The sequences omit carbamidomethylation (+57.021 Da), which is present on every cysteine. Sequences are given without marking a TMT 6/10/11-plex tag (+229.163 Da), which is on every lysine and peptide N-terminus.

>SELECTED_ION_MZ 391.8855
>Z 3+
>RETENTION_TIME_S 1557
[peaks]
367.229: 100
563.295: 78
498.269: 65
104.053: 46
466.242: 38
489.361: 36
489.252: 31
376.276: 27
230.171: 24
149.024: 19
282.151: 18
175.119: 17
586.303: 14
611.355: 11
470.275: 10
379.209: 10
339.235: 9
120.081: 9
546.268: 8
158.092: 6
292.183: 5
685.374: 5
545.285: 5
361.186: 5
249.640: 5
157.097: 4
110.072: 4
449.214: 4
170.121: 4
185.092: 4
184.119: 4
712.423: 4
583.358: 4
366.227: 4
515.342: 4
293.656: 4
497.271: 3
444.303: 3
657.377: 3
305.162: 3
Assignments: y1+ +R 175.12; y3+ +GF 379.21; y4+ +S 466.24; y5+ +P 563.30; y5++ 282.15; b1+ +H 367.23; b1++ 184.12; b2+ +M 498.27; b2++ 249.64; b3+ +L 611.36; y1-NH3+ 158.09; y2-NH3+ 305.16; y4-NH3+ 449.21; y5-H2O+ 545.29; y5-NH3+ 546.27; a1+ 339.24; a2+ 470.28; a3+ 583.36; int PS-CO 157.10; int PS 185.09; M immonium 104.05; H immonium 110.07; F immonium 120.08; tag ion 230.17
ID: HMLPSGFR
Assignment confidence: almost certain
Alternatives: nothing close
Modified residues: only the fixed ones | Monoisotopic mass: 1172.6327 Da | Explained intensity: 74% | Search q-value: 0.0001 | Order taken from the database: G6-F7

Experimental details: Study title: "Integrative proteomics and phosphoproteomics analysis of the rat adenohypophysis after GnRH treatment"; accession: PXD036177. Organism(s): Rattus norvegicus. Conditions of this sample: material: adenohypophysis; multiplexed conditions: negative control and GnRH (gonadorelin) treated. Digestion enzyme: trypsin. Precursors were fragmented using HCD; instrument: Q Exactive HF.